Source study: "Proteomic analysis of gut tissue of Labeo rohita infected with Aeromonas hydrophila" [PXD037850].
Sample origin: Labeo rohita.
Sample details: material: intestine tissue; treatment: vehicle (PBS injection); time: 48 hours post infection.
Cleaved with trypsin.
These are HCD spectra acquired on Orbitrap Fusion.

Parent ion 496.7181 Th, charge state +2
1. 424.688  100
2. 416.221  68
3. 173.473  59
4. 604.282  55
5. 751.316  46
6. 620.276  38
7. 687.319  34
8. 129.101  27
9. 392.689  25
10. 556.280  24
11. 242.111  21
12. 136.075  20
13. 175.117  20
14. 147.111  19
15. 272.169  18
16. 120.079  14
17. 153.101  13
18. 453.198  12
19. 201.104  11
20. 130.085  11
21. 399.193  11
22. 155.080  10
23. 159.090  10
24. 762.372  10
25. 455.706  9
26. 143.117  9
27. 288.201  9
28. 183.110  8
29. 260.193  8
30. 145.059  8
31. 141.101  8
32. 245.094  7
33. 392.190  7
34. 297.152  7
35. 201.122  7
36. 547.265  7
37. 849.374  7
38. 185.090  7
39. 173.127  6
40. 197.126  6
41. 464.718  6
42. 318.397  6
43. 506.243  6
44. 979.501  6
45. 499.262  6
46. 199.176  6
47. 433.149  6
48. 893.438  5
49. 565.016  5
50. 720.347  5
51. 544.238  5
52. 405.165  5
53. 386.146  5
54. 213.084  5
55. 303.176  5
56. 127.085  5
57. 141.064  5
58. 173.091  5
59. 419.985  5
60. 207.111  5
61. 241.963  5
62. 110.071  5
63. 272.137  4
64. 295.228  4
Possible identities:
#1 SGPM[Oxidation]GMP[Oxidation]GAR: likely
#2 SGPMGM[Oxidation]P[Oxidation]GAR: long shot
The fragments leave the site open.
Observed mass: 991.422 Da
Labelled peaks, assuming the first:
  145.059 b2
  175.117 y1
  242.111 b3
  303.176 y3
  392.689 y8-CH4SO 2+
  399.193 y4-NH3
  416.221 y4
  424.688 y8 2+
  453.198 y9 2+
  464.718 p-CH4SO 2+
  547.265 y5
  604.282 y6
  687.319 y7-CH4SO
  751.316 y7